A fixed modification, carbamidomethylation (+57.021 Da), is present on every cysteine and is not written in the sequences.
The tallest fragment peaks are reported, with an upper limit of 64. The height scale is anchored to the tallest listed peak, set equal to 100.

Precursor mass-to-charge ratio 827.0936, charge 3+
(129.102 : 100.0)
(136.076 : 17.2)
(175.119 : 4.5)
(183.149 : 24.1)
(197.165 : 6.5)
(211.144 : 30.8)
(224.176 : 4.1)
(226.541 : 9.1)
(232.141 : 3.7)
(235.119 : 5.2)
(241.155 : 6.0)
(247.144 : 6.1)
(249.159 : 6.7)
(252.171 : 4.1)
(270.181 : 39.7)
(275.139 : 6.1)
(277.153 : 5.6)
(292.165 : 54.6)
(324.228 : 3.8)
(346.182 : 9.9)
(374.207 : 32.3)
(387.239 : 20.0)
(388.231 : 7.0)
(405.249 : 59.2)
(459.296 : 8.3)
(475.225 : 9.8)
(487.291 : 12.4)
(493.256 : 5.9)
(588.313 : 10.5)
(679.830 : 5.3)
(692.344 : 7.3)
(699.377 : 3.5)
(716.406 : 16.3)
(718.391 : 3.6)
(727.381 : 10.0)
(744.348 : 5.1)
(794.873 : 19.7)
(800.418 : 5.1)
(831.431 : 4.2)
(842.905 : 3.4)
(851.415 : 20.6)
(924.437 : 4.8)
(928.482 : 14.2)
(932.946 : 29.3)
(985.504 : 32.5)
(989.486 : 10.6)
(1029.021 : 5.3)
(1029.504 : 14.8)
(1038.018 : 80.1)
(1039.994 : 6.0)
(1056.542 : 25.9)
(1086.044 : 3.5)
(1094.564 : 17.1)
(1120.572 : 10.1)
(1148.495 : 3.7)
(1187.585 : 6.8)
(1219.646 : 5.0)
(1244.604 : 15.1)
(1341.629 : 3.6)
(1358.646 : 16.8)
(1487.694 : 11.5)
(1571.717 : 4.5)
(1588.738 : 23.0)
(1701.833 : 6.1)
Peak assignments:
* 175.119 = y1
* 232.141 = y2
* 346.182 = y3
* 475.225 = y4
* 588.313 = y5
* 716.406 = y6
* 831.431 = y7
* 928.482 = y8
* 985.504 = y9
* 493.256 = y9^2
* 1056.542 = y10
* 1187.585 = y11
* 1244.604 = y12
* 1358.646 = y13
* 679.830 = y13^2
* 1487.694 = y14
* 744.348 = y14^2
* 1588.738 = y15
* 794.873 = y15^2
* 1701.833 = y16
* 851.415 = y16^2
* 932.946 = y17^2
* 989.486 = y18^2
* 1038.018 = y19^2
* 692.344 = y19^3
* 1094.564 = y20^2
* 292.165 = b2
* 405.249 = b3
* 699.377 = y6-NH3
* 1341.629 = y13-NH3
* 1571.717 = y15-NH3
* 842.905 = y16-NH3^2
* 924.437 = y17-NH3^2
* 1029.504 = y19-NH3^2
* 1086.044 = y20-NH3^2
* 275.139 = b2-NH3
* 387.239 = b3-H2O
* 183.149 = int. LP-CO
* 211.144 = int. LP
* 249.159 = int. LY-CO
* 277.153 = int. LY
* 324.228 = int. LPL
* 374.207 = int. PLY
* 487.291 = int. LPLY
* 136.076 = immonium Y
Likeliest peptide: YKLPLYITENGMAGPDKLENGR
Chance of being right: 99%
PTMs: none; Formula: C110H175N29O34S; Theoretical neutral mass: 2478.2577 Da; Precursor error: +0.5 ppm; Intensity explained: 75%; Bonds covered: 20 of 21; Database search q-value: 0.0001; Protein: Beta-glucosidase (Ferpe_0040, H9U9K9); Residues: 341-362; Taxon: Fervidobacterium pennivorans; Measured neutral mass: 2478.259 Da; Stretches of unproven order: Y1-K2

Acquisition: Taxonomy: Fervidobacterium pennivorans DSM 9078. Conditions of this sample: strain: DSM 9078; genome: CP003260. Protease for the digest: trypsin. Analysis was carried out on Orbitrap Exploris 480.